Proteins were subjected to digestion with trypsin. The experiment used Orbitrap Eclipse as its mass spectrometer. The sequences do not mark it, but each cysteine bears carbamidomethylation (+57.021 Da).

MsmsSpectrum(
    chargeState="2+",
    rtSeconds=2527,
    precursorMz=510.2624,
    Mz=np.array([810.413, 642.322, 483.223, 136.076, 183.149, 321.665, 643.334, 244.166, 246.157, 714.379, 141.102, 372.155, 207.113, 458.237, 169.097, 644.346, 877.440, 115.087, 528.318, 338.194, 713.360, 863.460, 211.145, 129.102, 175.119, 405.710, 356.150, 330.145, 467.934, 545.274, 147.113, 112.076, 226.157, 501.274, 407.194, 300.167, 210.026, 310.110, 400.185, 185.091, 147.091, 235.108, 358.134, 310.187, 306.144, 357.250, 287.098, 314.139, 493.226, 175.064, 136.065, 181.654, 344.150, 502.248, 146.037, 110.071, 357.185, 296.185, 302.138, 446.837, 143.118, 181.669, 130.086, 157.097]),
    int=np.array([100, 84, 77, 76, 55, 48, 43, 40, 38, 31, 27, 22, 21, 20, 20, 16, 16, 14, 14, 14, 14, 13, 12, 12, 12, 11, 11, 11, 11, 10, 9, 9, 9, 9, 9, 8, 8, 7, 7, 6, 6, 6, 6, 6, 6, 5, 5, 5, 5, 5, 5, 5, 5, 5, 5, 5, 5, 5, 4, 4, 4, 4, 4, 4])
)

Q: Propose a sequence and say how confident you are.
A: AAYADGNLPK - 0.99

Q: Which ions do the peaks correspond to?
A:
* 136.076 = Y immonium
* 643.334 = y6
* 244.166 = y2
* 714.379 = y7
* 877.440 = y8
* 115.087 = a2
* 528.318 = y5
* 129.102 = y1-18
* 147.113 = y1
* 226.157 = y2-18
* 400.185 = DGNL internal
* 358.134 = ADGN internal
* 306.144 = b3
* 357.250 = y3
* 287.098 = DGN internal
* 130.086 = y1-17
Further peaks fit a co-eluting peptide: PIPAPSPDAR, charge 2, m/z 510.78; its peaks: y1 175.119, b2 211.145, y2 246.157, y4 458.237, y6 642.322, y7 713.360, y8 810.413